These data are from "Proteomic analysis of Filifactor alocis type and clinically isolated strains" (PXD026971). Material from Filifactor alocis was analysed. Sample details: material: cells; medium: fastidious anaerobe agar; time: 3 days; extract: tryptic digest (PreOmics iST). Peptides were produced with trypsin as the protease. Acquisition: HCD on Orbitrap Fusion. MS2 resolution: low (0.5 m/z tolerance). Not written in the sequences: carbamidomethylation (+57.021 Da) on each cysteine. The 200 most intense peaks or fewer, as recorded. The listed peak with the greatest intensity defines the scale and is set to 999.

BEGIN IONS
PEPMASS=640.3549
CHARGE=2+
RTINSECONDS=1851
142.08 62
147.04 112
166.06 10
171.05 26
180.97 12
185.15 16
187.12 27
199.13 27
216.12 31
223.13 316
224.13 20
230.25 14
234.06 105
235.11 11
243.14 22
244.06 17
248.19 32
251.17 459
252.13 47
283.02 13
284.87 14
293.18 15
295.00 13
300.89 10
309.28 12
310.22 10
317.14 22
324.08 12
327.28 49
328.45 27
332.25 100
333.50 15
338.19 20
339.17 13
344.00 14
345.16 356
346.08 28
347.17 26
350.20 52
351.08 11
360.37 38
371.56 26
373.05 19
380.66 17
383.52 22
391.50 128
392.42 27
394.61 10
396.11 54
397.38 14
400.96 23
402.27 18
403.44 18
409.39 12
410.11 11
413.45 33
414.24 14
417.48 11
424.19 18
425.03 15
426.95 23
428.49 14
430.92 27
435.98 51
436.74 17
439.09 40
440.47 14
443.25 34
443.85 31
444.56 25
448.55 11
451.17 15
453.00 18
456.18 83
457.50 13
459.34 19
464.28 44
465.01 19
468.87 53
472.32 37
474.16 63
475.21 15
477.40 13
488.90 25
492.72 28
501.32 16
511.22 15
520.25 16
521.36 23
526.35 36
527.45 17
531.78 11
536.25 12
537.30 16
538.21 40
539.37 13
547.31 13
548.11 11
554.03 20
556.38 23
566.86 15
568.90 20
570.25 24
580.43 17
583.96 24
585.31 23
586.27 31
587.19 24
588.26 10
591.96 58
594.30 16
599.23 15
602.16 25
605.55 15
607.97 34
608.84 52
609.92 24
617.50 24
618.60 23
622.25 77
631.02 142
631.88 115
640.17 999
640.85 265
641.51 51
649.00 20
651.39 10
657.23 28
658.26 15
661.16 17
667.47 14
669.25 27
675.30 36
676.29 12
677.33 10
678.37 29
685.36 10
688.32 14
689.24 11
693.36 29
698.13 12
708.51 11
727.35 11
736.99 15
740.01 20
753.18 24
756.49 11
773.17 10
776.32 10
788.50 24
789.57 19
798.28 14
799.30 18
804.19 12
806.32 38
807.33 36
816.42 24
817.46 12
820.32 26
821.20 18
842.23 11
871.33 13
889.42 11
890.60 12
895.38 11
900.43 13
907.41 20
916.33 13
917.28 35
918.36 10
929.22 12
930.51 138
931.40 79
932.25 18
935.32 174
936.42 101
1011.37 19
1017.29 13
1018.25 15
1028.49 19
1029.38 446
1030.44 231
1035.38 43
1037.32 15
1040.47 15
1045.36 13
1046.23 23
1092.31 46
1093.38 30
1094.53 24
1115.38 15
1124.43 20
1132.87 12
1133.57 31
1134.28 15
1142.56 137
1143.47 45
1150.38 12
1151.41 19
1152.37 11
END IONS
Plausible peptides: {"HLVNQTIEPTK": "almost certain"}
Mods: none
Formula: C56H94N16O18
Monoisotopic mass: 1278.6932 Da
Explained intensity: 39%
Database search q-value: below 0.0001
From protein: Chaperone protein DnaK (dnaK, D6GR87)
Organism: Filifactor alocis
Precursor neutral mass: 1278.695 Da
Residues whose order the peaks leave open: P9-T10
Peak annotations: y1+ 147.04; y3+ 345.16; y4+ 474.16; y6+ 688.32; y7+ 816.42; y8+ 930.51; y9+ 1029.38; y10+ 1142.56; b2+ 251.17; b3+ 350.20; b4+ 464.28; b6+ 693.36; b7+ 806.32; b8+ 935.32; b10+ 1133.57; y4-H2O+ 456.18; b3-H2O+ 332.25; a2+ 223.13; p-H2O++ 631.02; b3+ iso1 351.08; y4+ iso1 475.21; y7+ iso1 817.46; y8+ iso1 931.40; b8+ iso1 936.42; y9+ iso1 1030.44; y10+ iso1 1143.47